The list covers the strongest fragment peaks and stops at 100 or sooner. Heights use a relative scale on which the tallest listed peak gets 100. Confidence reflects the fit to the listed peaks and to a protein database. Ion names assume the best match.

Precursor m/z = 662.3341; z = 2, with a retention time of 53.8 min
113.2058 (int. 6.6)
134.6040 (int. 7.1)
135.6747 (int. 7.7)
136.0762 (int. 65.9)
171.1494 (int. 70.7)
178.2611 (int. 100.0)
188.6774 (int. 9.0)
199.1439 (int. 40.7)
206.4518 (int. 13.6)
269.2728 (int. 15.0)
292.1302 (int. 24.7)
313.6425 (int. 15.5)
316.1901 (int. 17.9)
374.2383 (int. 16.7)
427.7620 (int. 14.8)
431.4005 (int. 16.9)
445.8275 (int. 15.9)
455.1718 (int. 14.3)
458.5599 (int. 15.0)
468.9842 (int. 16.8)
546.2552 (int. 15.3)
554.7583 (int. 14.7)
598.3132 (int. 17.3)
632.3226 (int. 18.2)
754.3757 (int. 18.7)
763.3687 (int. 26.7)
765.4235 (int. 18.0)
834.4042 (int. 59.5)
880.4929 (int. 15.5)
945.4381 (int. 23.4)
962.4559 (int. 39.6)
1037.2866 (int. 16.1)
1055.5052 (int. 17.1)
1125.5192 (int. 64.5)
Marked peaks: 374.2383 -> y3 +VQK | 632.3226 -> y5 +EE | 763.3687 -> y6 +M | 834.4042 -> y7 +A | 962.4559 -> y8 +Q | 1125.5192 -> y9 +Y | 199.1439 -> b2 +VV | 945.4381 -> y8-NH3 | 171.1494 -> a2 | 292.1302 -> int YQ | 136.0762 -> immonium Y
ID: VVYQAMEEVQK, 99%
Modifications: none
Elemental formula: C58H94N14O19S
Matched intensity: 52%
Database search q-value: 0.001
From protein: Transforming acidic coiled-coil-containing protein 3 (TACC3, Q9Y6A5)
Location: 682-692
Species: Homo sapiens
Precursor neutral mass: 1322.654 Da

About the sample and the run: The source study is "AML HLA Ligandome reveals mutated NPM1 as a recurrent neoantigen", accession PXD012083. The sample derives from Homo sapiens. Sample conditions: clinical group: acute myeloid leukemia; extract: HLA-bound peptides (immunoprecipitation). These are peptides measured without any protease digest. Fragmented using HCD.